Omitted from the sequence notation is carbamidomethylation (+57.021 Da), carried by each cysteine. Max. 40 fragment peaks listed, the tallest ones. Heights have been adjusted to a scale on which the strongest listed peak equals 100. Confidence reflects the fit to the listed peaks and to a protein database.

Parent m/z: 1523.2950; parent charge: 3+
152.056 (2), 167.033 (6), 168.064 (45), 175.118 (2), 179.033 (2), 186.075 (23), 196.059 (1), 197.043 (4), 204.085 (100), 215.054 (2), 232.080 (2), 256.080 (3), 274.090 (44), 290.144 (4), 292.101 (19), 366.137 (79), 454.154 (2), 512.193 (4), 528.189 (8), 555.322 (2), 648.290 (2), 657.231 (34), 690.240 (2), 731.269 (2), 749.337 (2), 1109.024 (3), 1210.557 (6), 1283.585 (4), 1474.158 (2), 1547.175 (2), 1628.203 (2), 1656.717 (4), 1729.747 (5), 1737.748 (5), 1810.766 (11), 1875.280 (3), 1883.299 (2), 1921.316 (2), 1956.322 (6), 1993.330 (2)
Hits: none found

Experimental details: Proteins were subjected to digestion with trypsin. Fragmentation: HCD.